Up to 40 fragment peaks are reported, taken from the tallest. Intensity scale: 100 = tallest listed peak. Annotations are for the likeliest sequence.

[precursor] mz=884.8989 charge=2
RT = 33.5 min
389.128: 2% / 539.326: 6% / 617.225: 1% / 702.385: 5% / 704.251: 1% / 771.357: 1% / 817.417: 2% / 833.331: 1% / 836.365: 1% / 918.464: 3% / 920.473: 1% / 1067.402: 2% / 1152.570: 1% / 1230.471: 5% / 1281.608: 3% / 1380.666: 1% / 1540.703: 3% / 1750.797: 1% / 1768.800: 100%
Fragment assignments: 539.33: y5, 702.39: y6, 817.42: y7, 918.46: y8, 1152.57: y10, 1281.61: y11, 1380.67: y12, 1540.70: y13, 836.37: y14^2, 389.13: b3, 1067.40: b9, 1230.47: b10, 833.33: b7-H2O, 1768.80: parent
Match: PMC[Carbamidomethyl]VESFTDYPPLGR (99%)
Modifications: carbamidomethylation on C3
Chemical formula: C78H117N19O24S2
Theoretical neutral mass: 1767.7960 Da
Share of listed intensity explained: 96%
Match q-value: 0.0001
Source protein: Elongation factor 1-alpha (PDIGIT_LOCUS6893, A0A9W4XJF6)
Location: 406-420
Protein's organism: Periconia digitata
Precursor neutral mass: 1767.783 Da
Order not fixed by the main ion series: S6-F7, P11-R15

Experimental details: The analysed material came from Periconia digitata. The sample: strain: Y3 (CNCM I-4278); material: mycelium. The proteins had been digested by trypsin. The spectra were recorded on timsTOF Pro.